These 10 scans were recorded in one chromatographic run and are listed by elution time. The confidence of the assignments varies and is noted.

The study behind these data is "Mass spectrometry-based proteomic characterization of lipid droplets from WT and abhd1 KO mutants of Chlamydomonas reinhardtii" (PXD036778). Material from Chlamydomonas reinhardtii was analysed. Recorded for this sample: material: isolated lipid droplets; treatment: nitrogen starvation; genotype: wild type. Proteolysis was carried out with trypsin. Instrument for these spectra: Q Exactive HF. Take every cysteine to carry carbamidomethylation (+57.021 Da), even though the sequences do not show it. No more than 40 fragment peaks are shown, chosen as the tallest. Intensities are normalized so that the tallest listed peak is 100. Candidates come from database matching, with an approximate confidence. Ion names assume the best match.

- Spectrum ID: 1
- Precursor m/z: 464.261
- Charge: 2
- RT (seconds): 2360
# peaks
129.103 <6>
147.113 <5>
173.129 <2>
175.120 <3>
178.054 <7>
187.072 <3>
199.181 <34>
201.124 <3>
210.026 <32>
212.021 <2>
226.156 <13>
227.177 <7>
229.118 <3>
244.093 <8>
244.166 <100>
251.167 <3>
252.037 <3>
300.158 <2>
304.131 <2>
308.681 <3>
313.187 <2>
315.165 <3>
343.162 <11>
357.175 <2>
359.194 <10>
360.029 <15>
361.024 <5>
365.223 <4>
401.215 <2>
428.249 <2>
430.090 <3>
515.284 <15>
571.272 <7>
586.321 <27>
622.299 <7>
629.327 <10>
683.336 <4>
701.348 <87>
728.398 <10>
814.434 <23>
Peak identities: 147.11 (y1+ +K) | 244.17 (y2+ +P) | 359.19 (y3+ +D) | 515.28 (y5+ +GV) | 586.32 (y6+ +A) | 701.35 (y7+ +D) | 814.43 (y8+ +L) | 227.18 (b2+ +LL) | 129.10 (y1-H2O+) | 226.16 (y2-H2O+) | 683.34 (y7-H2O+) | 199.18 (a2+) | 187.07 (int(DA)) | 201.12 (int(LD-CO)) | 229.12 (int(LD)) | 244.09 (int(DAG)) | 300.16 (int(LDA)) | 343.16 (int(DAGV)) | 357.18 (int(LDAG))
Rank 1: LLDAGVDPK 0.99

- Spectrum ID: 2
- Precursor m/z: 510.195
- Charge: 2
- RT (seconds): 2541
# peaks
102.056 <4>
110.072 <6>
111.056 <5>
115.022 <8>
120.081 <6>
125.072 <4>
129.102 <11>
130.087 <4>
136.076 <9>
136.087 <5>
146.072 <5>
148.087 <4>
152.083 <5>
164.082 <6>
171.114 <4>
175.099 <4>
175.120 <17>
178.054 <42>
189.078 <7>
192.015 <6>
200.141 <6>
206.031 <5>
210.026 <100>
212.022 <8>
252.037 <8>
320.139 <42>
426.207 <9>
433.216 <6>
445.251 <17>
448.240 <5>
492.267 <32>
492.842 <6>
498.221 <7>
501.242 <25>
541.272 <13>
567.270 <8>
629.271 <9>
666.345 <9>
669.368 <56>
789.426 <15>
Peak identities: no ion series assigned
Rank 1: unassigned

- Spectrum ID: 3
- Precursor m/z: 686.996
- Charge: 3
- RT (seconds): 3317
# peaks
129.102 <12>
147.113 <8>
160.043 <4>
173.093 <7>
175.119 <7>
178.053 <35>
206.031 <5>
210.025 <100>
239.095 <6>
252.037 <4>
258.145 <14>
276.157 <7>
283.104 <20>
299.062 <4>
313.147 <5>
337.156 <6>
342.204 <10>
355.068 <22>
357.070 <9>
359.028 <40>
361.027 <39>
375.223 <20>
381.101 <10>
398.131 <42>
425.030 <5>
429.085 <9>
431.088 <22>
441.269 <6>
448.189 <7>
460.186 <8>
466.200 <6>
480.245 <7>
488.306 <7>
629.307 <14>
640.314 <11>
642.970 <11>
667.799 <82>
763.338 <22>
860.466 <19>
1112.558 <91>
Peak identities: no ion series assigned
Rank 1: not identified

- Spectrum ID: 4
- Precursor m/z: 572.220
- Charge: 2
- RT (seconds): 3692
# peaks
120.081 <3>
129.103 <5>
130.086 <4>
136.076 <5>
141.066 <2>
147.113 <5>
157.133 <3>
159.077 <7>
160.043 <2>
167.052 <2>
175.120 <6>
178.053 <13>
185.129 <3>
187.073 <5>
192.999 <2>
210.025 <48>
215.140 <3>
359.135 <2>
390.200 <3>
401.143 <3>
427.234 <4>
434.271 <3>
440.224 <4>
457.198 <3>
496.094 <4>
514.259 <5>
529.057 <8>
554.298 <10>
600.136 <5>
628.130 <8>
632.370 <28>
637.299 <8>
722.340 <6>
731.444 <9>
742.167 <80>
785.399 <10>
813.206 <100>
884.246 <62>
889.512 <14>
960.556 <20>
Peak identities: no ion series assigned
Rank 1: none found

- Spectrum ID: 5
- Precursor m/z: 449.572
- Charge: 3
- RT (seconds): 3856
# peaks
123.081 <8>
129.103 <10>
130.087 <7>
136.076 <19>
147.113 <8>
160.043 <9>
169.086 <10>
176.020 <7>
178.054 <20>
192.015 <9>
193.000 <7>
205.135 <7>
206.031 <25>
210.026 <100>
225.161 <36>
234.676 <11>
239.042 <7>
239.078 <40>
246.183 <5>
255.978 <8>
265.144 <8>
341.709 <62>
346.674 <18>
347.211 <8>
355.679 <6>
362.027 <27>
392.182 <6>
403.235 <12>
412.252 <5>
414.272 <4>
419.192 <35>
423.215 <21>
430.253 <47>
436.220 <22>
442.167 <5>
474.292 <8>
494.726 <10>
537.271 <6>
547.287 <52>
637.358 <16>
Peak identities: no ion series assigned
Rank 1: no reliable match

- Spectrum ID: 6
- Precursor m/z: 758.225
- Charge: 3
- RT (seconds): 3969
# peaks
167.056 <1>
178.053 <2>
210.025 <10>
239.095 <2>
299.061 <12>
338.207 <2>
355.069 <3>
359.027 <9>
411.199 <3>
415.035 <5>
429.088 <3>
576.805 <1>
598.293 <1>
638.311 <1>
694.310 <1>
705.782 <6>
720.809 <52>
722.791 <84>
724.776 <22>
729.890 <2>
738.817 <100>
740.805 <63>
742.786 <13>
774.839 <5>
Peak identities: no ion series assigned
Rank 1: no reliable match

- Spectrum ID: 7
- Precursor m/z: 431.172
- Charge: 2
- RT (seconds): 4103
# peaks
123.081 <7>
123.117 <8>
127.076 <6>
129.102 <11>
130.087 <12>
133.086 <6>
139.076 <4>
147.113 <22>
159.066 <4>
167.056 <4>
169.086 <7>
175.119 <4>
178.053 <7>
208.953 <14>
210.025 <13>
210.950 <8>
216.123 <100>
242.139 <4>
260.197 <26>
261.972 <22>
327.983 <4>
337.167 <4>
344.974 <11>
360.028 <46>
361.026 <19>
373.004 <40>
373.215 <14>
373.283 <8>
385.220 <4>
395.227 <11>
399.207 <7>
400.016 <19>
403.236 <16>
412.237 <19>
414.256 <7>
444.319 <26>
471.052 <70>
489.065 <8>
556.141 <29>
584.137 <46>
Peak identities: no ion series assigned
Rank 1: unidentified

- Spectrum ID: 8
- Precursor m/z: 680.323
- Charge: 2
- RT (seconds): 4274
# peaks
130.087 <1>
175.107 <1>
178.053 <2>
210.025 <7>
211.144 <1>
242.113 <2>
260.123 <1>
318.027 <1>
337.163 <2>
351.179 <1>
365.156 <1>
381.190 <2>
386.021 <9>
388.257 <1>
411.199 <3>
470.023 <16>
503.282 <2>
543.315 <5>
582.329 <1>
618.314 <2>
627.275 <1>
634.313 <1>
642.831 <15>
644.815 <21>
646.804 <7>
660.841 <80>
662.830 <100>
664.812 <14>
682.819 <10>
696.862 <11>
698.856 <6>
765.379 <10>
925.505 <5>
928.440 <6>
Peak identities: 388.26 (y3+ +LQK) | 503.28 (y4+ +D) | 618.31 (y5+ +D) | 765.38 (y6+ +F) | 928.44 (y7+ +Y) | 260.12 (b3+ +TTG) | 130.09 (y1-NH3+) | 242.11 (b3-H2O+) | 175.11 (a2+)
Rank 1: TTGATYFDDLQK 0.90

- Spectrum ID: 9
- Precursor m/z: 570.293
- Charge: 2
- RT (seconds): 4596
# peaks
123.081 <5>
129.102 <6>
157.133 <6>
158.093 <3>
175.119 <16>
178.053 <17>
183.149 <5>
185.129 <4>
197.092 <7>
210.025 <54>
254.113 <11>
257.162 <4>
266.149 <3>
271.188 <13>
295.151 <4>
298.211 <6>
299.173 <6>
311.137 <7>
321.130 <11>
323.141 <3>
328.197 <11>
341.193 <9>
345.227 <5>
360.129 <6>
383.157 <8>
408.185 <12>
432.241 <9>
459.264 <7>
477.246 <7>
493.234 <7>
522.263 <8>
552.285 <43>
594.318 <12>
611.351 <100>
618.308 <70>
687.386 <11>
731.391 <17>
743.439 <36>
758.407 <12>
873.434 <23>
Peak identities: no ion series assigned
Rank 1: no confident match

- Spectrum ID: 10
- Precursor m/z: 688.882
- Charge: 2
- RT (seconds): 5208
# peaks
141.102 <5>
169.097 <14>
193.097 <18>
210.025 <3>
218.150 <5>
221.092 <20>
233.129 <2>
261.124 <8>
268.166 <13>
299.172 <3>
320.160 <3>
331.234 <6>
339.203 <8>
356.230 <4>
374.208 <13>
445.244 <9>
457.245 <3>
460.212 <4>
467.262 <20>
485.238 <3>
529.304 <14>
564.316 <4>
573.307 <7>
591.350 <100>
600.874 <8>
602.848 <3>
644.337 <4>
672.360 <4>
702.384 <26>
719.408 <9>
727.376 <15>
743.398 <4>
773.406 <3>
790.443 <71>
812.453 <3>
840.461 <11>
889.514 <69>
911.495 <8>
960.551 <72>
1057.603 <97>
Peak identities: no ion series assigned
Rank 1: not identified